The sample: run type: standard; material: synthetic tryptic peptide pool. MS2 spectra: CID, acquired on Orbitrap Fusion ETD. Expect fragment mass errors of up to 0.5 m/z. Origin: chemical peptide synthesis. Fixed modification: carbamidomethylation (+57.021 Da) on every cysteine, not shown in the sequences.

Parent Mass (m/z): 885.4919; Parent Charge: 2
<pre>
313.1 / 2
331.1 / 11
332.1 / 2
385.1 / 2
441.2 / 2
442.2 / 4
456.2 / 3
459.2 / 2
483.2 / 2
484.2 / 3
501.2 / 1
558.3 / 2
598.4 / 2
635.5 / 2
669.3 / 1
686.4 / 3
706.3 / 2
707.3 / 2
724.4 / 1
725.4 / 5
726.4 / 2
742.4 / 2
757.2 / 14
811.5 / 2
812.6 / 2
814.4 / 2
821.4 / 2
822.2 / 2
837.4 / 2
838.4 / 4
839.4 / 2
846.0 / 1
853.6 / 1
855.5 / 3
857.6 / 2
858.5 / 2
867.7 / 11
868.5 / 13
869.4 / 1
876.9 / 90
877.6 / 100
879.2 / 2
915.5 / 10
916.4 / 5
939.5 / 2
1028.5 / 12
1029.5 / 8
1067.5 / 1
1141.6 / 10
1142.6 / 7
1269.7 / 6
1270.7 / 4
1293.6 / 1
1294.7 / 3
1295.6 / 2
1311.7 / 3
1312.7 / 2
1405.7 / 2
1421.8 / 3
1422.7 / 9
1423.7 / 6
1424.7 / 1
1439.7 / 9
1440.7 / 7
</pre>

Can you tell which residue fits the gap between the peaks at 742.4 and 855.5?
Gap of 113.1 observed, consistent with residue mass 113.1 for leucine or isoleucine (L/I).

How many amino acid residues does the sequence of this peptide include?
16 amino acid residues.

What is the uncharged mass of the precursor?
Neutral mass: 1768.969 Da; formula: (m/z − 1.00728) × 2.

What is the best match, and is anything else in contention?
QESGVKIITQQVQPSK
Confidence: 99%

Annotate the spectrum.
| m/z | ion |
|---|---|
| 331.1 | y3 |
| 385.1 | b4-NH3 |
| 442.2 | y4-NH3 |
| 459.2 | y4 |
| 484.2 | b5-NH3 |
| 558.3 | y5 |
| 686.4 | y6 |
| 725.4 | b7-NH3 |
| 726.4 | b7-NH3 isotope |
| 742.4 | b7 |
| 757.2 | y14 2+ |
| 814.4 | y7 |
| 821.4 | y15 2+ |
| 837.4 | b8-H2O |
| 838.4 | b8-NH3 |
| 839.4 | b8-NH3 isotope |
| 855.5 | b8 |
| 876.9 | p-H2O 2+ |
| 915.5 | y8 |
| 916.4 | y8 isotope |
| 1028.5 | y9 |
| 1029.5 | y9 isotope |
| 1141.6 | y10 |
| 1142.6 | y10 isotope |
| 1269.7 | y11 |
| 1270.7 | y11 isotope |
| 1294.7 | b12-NH3 |
| 1295.6 | b12-NH3 isotope |
| 1311.7 | b12 |
| 1312.7 | b12 isotope |
| 1421.8 | b13-H2O |
| 1422.7 | b13-NH3 |
| 1423.7 | b13-NH3 isotope |
| 1439.7 | b13 |
| 1440.7 | b13 isotope |

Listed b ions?
b7, b8, b12 and b13.

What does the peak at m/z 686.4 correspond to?
The ion observed at m/z 686.4 is y6. It represents the last 6 residues (QVQPSK), charge 1+.

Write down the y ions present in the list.
y3, y4, y5, y6, y7, y8, y9, y10, y11, y14 and y15.